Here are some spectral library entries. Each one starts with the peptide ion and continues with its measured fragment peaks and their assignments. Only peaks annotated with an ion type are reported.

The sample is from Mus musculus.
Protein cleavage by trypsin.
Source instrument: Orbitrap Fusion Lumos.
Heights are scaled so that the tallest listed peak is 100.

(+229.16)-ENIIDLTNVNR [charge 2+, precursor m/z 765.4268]
158.092 [8%] y1-NH3
175.118 [34%] y1
214.118 [7%] NV internal
228.133 [7%] NI internal
230.170 [100%] cleaved tag
272.135 [15%] y2-NH3
289.161 [12%] y2
311.171 [7%] LTN-H2O internal
329.180 [5%] LTN internal
331.217 [23%] a1
359.212 [31%] b1
445.260 [10%] a2
456.245 [5%] NIID internal
473.255 [44%] b2
485.246 [5%] y4-NH3
558.344 [29%] a3
586.339 [30%] b3
699.376 [6%] y6-NH3
699.421 [11%] b4
716.404 [52%] y6
756.920 [6%] p-NH3++
814.450 [57%] b5
831.431 [5%] y7
927.533 [8%] b6
944.514 [14%] y8
1171.644 [7%] y10
Chance of being right: 99%

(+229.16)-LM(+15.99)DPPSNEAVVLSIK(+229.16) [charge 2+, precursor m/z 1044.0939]
230.170 [39%] cleaved tag
315.259 [15%] a1
343.253 [12%] b1
359.248 [4%] y1-NH3
376.275 [14%] y1
426.289 [4%] b2-CH4SO
489.359 [15%] y2
490.289 [5%] b2
525.229 [6%] PPSNE internal
541.318 [100%] b3-CH4SO
576.392 [22%] y3
596.265 [7%] PPSNEA internal
605.316 [43%] b3
689.474 [12%] y4
741.938 [9%] y12++
788.543 [10%] y5
958.652 [5%] y7
1012.095 [25%] p-CH4SO++
1200.566 [4%] b9
1385.821 [7%] y11
1482.873 [35%] y12
Chance of being right: 99%

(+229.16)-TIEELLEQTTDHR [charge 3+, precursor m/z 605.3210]
102.055 [4%] imm E
110.071 [6%] imm H
175.119 [18%] y1
230.170 [17%] cleaved tag
294.166 [5%] y2-H2O
312.177 [84%] y2
331.217 [12%] b1
416.304 [5%] a2
444.302 [22%] b2
528.253 [6%] y4
545.347 [4%] a3
573.344 [43%] b3
629.300 [16%] y5
674.392 [14%] a4
702.388 [100%] b4
739.350 [7%] y6-H2O
740.332 [7%] y6-NH3
757.358 [15%] y6
787.477 [14%] a5
815.472 [61%] b5
868.392 [5%] y7-H2O
886.401 [21%] y7
928.556 [13%] b6
999.482 [6%] y8
1057.601 [6%] b7
Chance of being right: 99%

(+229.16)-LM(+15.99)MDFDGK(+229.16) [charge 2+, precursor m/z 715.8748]
230.170 [100%] cleaved tag
315.258 [32%] a1
343.253 [37%] b1
376.275 [17%] y1
426.290 [9%] b2-CH4SO
433.296 [79%] y2
490.290 [4%] b2
548.324 [7%] y3
672.357 [21%] b4-CH4SO
683.874 [14%] p-CH4SO++
695.392 [14%] y4
810.419 [8%] y5
934.450 [14%] b6-CH4SO
1024.496 [5%] y7-CH4SO
Chance of being right: 90%
Also possible: (+229.16)-LMM(+15.99)DFDGK(+229.16), probability 10%

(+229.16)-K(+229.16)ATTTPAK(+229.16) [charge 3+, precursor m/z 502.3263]
230.170 [44%] cleaved tag
376.276 [30%] y1
447.313 [22%] y2
544.365 [100%] y3
559.433 [16%] a1
587.428 [19%] b1
630.470 [17%] a2
645.413 [15%] y4
658.465 [16%] b2
731.517 [20%] a3
741.502 [3%] b3-H2O
746.461 [11%] y5
759.512 [31%] b3
832.565 [32%] a4
842.550 [8%] b4-H2O
847.507 [7%] y6
860.560 [41%] b4
918.545 [8%] y7
933.613 [39%] a5
943.597 [15%] b5-H2O
961.607 [9%] b5
1101.702 [4%] a7
1129.697 [9%] b7
Chance of being right: 99%